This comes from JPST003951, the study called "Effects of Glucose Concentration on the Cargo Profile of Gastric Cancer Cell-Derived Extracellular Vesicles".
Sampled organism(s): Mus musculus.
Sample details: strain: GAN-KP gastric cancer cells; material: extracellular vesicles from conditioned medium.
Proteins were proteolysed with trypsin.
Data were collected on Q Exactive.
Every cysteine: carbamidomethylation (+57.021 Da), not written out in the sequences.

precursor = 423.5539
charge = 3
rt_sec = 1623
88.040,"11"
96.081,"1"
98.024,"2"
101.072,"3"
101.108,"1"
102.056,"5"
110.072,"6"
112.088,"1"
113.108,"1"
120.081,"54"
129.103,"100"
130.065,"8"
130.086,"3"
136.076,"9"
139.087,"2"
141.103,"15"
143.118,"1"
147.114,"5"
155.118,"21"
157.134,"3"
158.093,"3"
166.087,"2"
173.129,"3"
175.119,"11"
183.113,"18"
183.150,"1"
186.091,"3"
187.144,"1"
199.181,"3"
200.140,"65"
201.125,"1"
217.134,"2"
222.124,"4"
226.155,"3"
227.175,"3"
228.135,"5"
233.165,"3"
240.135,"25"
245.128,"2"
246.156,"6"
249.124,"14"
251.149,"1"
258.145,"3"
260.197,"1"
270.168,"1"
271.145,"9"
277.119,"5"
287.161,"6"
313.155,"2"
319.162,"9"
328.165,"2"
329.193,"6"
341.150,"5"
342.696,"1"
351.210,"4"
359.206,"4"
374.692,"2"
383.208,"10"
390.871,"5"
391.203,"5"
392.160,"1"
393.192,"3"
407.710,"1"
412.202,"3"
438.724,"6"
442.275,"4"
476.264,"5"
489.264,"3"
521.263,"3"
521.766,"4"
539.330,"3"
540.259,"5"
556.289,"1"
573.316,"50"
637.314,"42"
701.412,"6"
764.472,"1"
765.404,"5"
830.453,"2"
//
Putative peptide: NIFEKPFM[Oxidation]AR
Confidence: 99%
Modified residues: oxidation on M8; Chemical formula: C58H89N15O15S; Mass error: +1.2 ppm; Explained intensity: 49%; Protein match: Lactadherin (Mfge8, P21956); Residues: 432-441; Protein's organism: Mus musculus; Neutral mass: 1267.640 Da; Residues whose order the peaks leave open: N1-I2, F3-E4
Identified fragments: 101.108 imm K, 102.056 imm E, 112.088 imm R-NH3, 120.081 imm F, 158.093 y_1-NH3, 175.119 y_1, 200.140 a_2, 228.135 b_2, 246.156 y_2, 287.161 y_5-CH4SO^2, 319.162 y_5^2, 329.193 y_3-CH4SO, 351.210 y_6-CH4SO^2, 374.692 y_6-NH3^2, 383.208 y_6^2, 393.192 y_3, 438.724 y_7-H2O^2, 476.264 y_4-CH4SO, 489.264 y_8-CH4SO^2, 521.263 y_8^2, 521.766 y_8^2 M+1, 540.259 y_4, 573.316 y_5-CH4SO, 637.314 y_5, 701.412 y_6-CH4SO, 765.404 y_6, 830.453 y_7-CH4SO